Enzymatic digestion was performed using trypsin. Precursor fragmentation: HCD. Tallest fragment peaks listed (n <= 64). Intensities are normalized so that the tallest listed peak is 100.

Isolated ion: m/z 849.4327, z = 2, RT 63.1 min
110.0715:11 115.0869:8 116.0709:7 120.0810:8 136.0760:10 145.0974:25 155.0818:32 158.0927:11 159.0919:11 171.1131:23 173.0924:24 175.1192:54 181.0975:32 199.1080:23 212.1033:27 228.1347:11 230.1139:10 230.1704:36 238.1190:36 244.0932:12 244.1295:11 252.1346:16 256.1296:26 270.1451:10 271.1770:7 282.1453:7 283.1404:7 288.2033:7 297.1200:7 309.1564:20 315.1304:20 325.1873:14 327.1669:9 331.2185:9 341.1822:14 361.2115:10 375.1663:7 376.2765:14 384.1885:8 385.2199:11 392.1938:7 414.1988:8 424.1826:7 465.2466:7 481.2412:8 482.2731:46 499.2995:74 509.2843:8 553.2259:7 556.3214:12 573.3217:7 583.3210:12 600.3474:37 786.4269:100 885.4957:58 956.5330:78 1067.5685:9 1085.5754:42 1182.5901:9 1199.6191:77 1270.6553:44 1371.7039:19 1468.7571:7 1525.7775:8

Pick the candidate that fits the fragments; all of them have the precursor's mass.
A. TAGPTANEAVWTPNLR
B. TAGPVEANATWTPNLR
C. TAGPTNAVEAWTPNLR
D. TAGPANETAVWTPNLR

Option A, TAGPTANEAVWTPNLR. b and y ion matches: 16 for A, 11 for B, 13 for C and 13 for D.

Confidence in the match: very high, 99%
Interpreted peaks: y1 175.1192; y2 288.2033; y4 499.2995; y5 600.3474; y6 786.4269; y7 885.4957; y8 956.5330; y9 1085.5754; y10 1199.6191; y11 1270.6553; y12 1371.7039; y13 1468.7571; y14 1525.7775; b2 173.0924; b3 230.1139; b4 327.1669; y1-17 158.0927; y2-17 271.1770; y3-17 385.2199; y4-17 482.2731; y5-17 583.3210; y9-18 1067.5685; y10-17 1182.5901; b2-18 155.0818; b3-18 212.1033; b4-18 309.1564; b6-18 481.2412; a2 145.0974; internal-AV 171.1131; internal-PT-18 181.0975; internal-PT 199.1080; internal-NL 228.1347; internal-GPT-18 238.1190; internal-NE 244.0932; internal-PTA-18 252.1346; internal-GPT 256.1296; internal-PTA 270.1451; internal-ANE-18 297.1200; internal-ANE 315.1304; internal-PNL 325.1873; internal-PTAN 384.1885; internal-NEAV 414.1988; W immonium 159.0919